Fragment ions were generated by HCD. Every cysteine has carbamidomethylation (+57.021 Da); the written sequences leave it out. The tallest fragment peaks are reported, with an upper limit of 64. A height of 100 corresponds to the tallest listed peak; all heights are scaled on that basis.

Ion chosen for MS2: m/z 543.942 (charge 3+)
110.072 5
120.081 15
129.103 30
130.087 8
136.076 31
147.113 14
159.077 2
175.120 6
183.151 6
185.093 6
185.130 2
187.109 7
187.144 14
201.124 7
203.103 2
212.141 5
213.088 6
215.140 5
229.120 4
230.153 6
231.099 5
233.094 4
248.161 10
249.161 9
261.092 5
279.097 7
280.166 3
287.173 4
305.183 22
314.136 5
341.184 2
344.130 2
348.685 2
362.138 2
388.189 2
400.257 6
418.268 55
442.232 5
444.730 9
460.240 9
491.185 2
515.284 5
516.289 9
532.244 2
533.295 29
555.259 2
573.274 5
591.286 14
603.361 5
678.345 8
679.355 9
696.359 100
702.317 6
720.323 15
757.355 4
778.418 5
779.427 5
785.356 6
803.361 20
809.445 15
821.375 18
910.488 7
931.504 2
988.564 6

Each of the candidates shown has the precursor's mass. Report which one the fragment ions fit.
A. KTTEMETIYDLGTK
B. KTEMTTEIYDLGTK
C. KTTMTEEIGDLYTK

The answer is KTTEMETIYDLGTK, option A.

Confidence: 0.99
Peak annotations:
129.103: y1-H2O
130.087: y1-NH3
136.076: imm Y
147.113: y1
159.077: int GT
185.093: int TT-H2O
187.144: int TI-CO
201.124: y4-NH3++
203.103: int TT
212.141: b2-H2O
213.088: int TE-H2O
215.140: int TI
229.120: int DL
230.153: b2
231.099: int TE
233.094: int EM-CO
248.161: y2
261.092: int EM
279.097: int YD
287.173: y3-H2O
305.183: y3
344.130: int TEM-H2O
348.685: y6++
362.138: int TEM
400.257: y4-H2O
418.268: y4
442.232: b4-H2O
460.240: b4
491.185: int TEME
515.284: y5-H2O
533.295: y5
573.274: b5-H2O
591.286: b5
678.345: y6-H2O
696.359: y6
702.317: b6-H2O
720.323: b6
803.361: b7-H2O
809.445: y7
821.375: b7
910.488: y8